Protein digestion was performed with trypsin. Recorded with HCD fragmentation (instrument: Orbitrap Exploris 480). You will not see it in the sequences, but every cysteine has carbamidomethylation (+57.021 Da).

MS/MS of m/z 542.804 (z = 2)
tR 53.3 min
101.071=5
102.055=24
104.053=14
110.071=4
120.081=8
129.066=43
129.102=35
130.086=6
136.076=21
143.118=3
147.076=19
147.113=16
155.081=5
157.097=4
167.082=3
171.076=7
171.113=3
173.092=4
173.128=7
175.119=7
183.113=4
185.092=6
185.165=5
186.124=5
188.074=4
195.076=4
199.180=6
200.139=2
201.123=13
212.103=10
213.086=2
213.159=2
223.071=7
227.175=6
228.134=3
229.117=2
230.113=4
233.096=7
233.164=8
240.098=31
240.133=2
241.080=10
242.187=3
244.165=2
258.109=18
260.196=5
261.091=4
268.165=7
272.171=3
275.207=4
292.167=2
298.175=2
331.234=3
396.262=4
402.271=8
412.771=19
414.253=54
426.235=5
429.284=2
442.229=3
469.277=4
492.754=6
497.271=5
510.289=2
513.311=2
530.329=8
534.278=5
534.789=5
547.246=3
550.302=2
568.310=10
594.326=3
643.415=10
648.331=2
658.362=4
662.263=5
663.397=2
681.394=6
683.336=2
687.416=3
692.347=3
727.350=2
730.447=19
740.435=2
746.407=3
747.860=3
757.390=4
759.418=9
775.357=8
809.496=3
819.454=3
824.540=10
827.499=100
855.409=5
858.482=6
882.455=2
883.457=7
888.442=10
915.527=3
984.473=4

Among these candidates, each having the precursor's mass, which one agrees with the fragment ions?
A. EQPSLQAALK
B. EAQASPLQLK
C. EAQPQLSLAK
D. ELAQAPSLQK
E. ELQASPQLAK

Choice A (EQPSLQAALK). b and y ions with a match: 11 for A, 2 for B, 2 for C, 2 for D and 3 for E.

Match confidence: 0.99
Peaks accounted for:
827.50,y8
414.25,y8²⁺
129.10,y1-H2O
240.10,b2-H2O
102.06,a1
730.45,y7
258.11,b2
147.11,y1
643.42,y6
241.08,b2-NH3
568.31,int PSLQAA
530.33,y5
402.27,y4
130.09,y1-NH3
497.27,int PSLQA
426.24,int QPSL
260.20,y2
101.07,immonium Q
469.28,y9-H2O²⁺
230.11,a2
331.23,y3
809.50,y8-H2O
242.19,y2-H2O
298.18,int PSL
683.34,b6